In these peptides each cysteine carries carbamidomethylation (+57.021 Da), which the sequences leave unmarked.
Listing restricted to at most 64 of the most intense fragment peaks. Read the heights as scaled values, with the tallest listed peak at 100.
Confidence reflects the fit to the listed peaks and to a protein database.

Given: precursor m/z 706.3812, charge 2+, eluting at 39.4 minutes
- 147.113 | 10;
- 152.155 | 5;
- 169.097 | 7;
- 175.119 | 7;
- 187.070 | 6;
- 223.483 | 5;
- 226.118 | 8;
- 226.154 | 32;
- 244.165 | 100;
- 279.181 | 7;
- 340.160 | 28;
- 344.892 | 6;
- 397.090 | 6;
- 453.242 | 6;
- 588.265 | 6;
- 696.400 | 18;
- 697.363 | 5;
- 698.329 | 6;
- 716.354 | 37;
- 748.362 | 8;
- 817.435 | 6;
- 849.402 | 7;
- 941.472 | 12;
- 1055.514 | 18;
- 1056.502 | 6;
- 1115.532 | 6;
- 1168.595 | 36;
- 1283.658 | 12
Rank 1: KPASSSSAPQNIPK
Match confidence: 99%
Chemical formula: C60H102N18O21
Calculated mass: 1410.7467 Da
Intensity explained: 81%
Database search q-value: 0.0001
Protein match: Enhancer of mRNA-decapping protein 3 (EDC3, Q96F86)
Organism: Homo sapiens
Matched peaks:
- 147.113 | 10 (y1);
- 152.155 | 5 (none);
- 169.097 | 7 (internal PA);
- 175.119 | 7 (none);
- 187.070 | 6 (none);
- 223.483 | 5 (none);
- 226.118 | 8 (internal PQ);
- 226.154 | 32 (b2);
- 244.165 | 100 (y2);
- 279.181 | 7 (b3-H2O);
- 340.160 | 28 (internal PQN);
- 344.892 | 6 (none);
- 397.090 | 6 (none);
- 453.242 | 6 (b5-H2O);
- 588.265 | 6 (none);
- 696.400 | 18 (y6);
- 697.363 | 5 (precursor-H2O²⁺);
- 698.329 | 6 (none);
- 716.354 | 37 (b8);
- 748.362 | 8 (none);
- 817.435 | 6 (none);
- 849.402 | 7 (none);
- 941.472 | 12 (b10);
- 1055.514 | 18 (b11);
- 1056.502 | 6 (none);
- 1115.532 | 6 (none);
- 1168.595 | 36 (b12);
- 1283.658 | 12 (y13)

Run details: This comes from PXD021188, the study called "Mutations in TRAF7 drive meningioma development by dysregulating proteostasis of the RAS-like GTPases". The sample derives from Homo sapiens. Cleaved with trypsin. MS/MS acquired on Q Exactive HF.